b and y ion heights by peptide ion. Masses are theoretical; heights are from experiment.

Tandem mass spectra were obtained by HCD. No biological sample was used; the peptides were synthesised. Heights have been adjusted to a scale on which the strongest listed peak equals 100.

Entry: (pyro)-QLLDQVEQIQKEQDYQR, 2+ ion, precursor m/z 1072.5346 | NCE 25
peak(175.1190, 18) "y(1)"
peak(303.1775, 13) "y(2)"
peak(338.2074, 16) "b(3)"
peak(453.2344, 17) "b(4)"
peak(466.2408, 72) "y(3)"
peak(581.2930, 56) "b(5)"
peak(680.3614, 67) "b(6)"
peak(709.3264, 31) "y(5)"
peak(809.4039, 17) "b(7)"
peak(838.3690, 40) "y(6)"
peak(846.4210, 100) "y(13)²⁺"
peak(903.9345, 18) "y(14)²⁺"
peak(966.4639, 32) "y(7)"
peak(1050.5466, 49) "b(9)"
peak(1094.5225, 46) "y(8)"
peak(1207.6066, 22) "y(9)"
peak(1335.6652, 18) "y(10)"
peak(1464.7078, 28) "y(11)"
peak(1678.8282, 18) "b(14)"

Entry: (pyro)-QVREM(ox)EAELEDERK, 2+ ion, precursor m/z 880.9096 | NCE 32
peak(147.1128, 4) "y(1)"
peak(303.2139, 16) "y(2)"
peak(367.2088, 4) "b(3)"
peak(432.2565, 100) "y(3)"
peak(496.2514, 3) "b(4)"
peak(547.2834, 9) "y(4)"
peak(772.3294, 3) "b(6)"
peak(775.8594, 15) "y(12)²⁺"
peak(789.4101, 9) "y(6)"
peak(807.8569, 13) "b(13)²⁺"
peak(843.3665, 3) "b(7)"
peak(918.4527, 6) "y(7)"
peak(972.4091, 4) "b(8)"
peak(989.4898, 9) "y(8)"
peak(1118.5323, 4) "y(9)"
peak(1214.5358, 3) "b(10)"
peak(1265.5677, 54) "y(10)"
peak(1329.5627, 31) "b(11)"
peak(1394.6104, 7) "y(11)"
peak(1458.6053, 3) "b(12)"

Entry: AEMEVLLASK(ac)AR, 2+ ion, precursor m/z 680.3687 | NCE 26
peak(175.1190, 7) "y(1)"
peak(201.0870, 22) "b(2)"
peak(246.1561, 10) "y(2)"
peak(332.1275, 12) "b(3)"
peak(416.2616, 16) "y(3)"
peak(461.1701, 27) "b(4)"
peak(503.2936, 56) "y(4)"
peak(560.2385, 26) "b(5)"
peak(574.3307, 93) "y(5)"
peak(580.3288, 4) "y(10)²⁺"
peak(673.3225, 24) "b(6)"
peak(687.4148, 91) "y(6)"
peak(786.4066, 13) "b(7)"
peak(800.4988, 100) "y(7)"
peak(857.4437, 7) "b(8)"
peak(899.5673, 40) "y(8)"
peak(944.4758, 2) "b(9)"
peak(1028.6099, 24) "y(9)"
peak(1159.6504, 12) "y(10)"

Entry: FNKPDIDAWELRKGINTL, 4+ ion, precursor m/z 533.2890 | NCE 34
peak(132.1019, 78) "y(1)"
peak(233.1496, 49) "y(2)"
peak(262.1186, 29) "b(2)"
peak(301.6503, 18) "b(5)²⁺"
peak(347.1925, 6) "y(3)"
peak(390.2136, 9) "b(3)"
peak(401.2507, 3) "y(7)²⁺"
peak(415.7058, 9) "b(7)²⁺"
peak(434.2506, 4) "y(11)³⁺"
peak(457.7927, 14) "y(8)²⁺"
peak(522.3140, 15) "y(9)²⁺"
peak(580.9808, 5) "y(15)³⁺"
peak(595.3212, 5) "b(15)³⁺"
peak(602.2933, 45) "b(5)"
peak(615.3537, 48) "y(10)²⁺"
peak(623.6791, 11) "y(16)³⁺"
peak(645.3930, 10) "y(6)"
peak(650.8723, 59) "y(11)²⁺"
peak(661.6935, 8) "y(17)³⁺"
peak(708.3857, 73) "y(12)²⁺"
peak(715.3774, 7) "b(6)"
peak(764.9277, 19) "y(13)²⁺"
peak(801.4941, 11) "y(7)"
peak(822.4412, 15) "y(14)²⁺"
peak(830.4043, 10) "b(7)"
peak(870.9676, 100) "y(15)²⁺"
peak(901.4414, 12) "b(8)"
peak(914.5782, 17) "y(8)"
peak(1043.6207, 20) "y(9)"
peak(1229.7001, 14) "y(10)"
peak(1300.7372, 5) "y(11)"
peak(1415.7642, 5) "y(12)"

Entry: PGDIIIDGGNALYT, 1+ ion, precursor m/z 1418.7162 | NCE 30
peak(270.1085, 60) "b(3)"
peak(383.1925, 100) "b(4)"
peak(496.2766, 93) "b(5)"
peak(609.3607, 38) "b(6)"
peak(724.3876, 49) "b(7)"
peak(838.4305, 7) "b(9)"
peak(952.4734, 15) "b(10)"
peak(1023.5106, 40) "b(11)"
peak(1136.5946, 15) "b(12)"

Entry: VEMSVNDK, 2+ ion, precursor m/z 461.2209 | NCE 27
peak(147.1128, 2) "y(1)"
peak(229.1183, 48) "b(2)"
peak(262.1397, 3) "y(2)"
peak(347.1654, 2) "y(6)²⁺"
peak(360.1588, 1) "b(3)"
peak(376.1827, 11) "y(3)"
peak(475.2511, 7) "y(4)"
peak(562.2831, 28) "y(5)"
peak(693.3236, 100) "y(6)"
peak(822.3662, 32) "y(7)"

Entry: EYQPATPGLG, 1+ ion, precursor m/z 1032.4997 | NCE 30
peak(189.1234, 5) "y(2)"
peak(246.1448, 5) "y(3)"
peak(293.1132, 7) "b(2)"
peak(343.1976, 100) "y(4)"
peak(421.1718, 22) "b(3)"
peak(444.2453, 23) "y(5)"
peak(612.3351, 30) "y(7)"
peak(690.3093, 19) "b(6)"